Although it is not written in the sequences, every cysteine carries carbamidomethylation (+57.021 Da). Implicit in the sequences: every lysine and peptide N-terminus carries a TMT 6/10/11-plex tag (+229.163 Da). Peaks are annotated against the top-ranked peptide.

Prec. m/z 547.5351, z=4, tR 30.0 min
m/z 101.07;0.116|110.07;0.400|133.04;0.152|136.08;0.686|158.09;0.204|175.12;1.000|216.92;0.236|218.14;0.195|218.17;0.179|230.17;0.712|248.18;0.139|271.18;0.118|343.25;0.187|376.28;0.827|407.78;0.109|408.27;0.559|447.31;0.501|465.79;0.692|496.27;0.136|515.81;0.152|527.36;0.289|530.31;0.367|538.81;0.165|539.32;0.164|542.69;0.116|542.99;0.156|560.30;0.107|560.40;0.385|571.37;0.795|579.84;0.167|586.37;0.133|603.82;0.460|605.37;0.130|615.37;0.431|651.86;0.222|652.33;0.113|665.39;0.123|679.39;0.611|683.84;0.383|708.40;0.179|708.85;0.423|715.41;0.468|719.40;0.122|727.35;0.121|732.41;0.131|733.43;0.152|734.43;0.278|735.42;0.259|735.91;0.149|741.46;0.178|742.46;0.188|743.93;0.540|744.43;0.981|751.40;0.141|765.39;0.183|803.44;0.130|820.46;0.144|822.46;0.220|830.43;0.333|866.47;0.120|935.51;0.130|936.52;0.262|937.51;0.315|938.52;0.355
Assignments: 376.28 -> y1 +K, 605.37 -> y3 +TQ, 496.27 -> y6++ +DRD, 560.30 -> y7++ +Q, 603.82 -> y8++ +S, 683.84 -> y9++ +C, 727.35 -> y10++ +S, 343.25 -> b1 +I, 571.37 -> b3 +LD, 734.43 -> b4 +Y, 803.44 -> b5-H2O, 101.07 -> immonium Q, 133.04 -> immonium C(cam), 136.08 -> immonium Y, 230.17 -> tag ion
Match: ILDYSCSQDRDTQK
Confidence: 0.99
Bond coverage: 9 of 13 | Precursor neutral mass: 2186.111 Da

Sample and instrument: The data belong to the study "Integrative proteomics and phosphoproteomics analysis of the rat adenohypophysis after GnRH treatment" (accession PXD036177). The sample derives from Rattus norvegicus. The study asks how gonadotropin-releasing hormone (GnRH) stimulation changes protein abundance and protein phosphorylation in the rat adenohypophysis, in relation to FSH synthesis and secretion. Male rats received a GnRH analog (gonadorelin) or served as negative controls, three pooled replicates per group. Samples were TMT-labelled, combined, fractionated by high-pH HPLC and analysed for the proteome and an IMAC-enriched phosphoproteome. Experimental condition: material: adenohypophysis; multiplexed conditions: negative control and GnRH (gonadorelin) treated. The protease here was trypsin. The instrument was Q Exactive HF, and the fragmentation method was HCD.